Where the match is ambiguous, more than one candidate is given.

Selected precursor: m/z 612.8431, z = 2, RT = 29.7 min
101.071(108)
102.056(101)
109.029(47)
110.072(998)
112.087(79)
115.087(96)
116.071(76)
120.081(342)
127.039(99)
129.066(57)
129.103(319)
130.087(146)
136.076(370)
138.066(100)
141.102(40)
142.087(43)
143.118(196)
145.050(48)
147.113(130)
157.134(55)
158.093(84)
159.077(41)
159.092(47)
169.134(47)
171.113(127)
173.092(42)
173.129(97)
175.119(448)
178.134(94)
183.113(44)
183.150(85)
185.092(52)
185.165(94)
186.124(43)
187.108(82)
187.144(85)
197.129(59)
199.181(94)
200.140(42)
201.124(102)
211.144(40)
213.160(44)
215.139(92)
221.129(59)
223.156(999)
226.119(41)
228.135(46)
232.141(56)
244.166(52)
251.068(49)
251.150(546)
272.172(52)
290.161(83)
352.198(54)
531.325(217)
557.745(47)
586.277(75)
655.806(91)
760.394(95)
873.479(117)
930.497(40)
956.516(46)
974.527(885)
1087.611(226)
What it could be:
1) HITINDLSVGR (0.99)
Elemental formula: C52H89N17O17
Calculated mass: 1223.6622 Da
Error: +7.7 ppm
Bond coverage: 7 of 10
Source protein: Peroxiredoxin TSA2 (TSA2, Q04120)
Species: Saccharomyces cerevisiae
What each peak is: 110.072: imm. H, 112.087: imm. R-NH3, 158.093: y1-NH3, 173.129: int(LS-CO), 175.119: y1, 183.113: int(LS-H2O), 187.108: int(SV), 187.144: int(IT-CO), 197.129: int(IT-H2O), 200.140: int(IN-CO), 201.124: int(LS), 215.139: int(IT), 223.156: a2, 228.135: int(IN), 232.141: y2, 251.150: b2, 352.198: b3, 531.325: y5, 760.394: y7, 873.479: y8, 956.516: y9-H2O, 974.527: y9, 1087.611: y10

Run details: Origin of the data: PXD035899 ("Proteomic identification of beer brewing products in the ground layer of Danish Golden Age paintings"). Sample conditions: material: painting ground layer (canvas). For digestion, trypsin was used. Instrument: Q Exactive HF; fragmentation: HCD.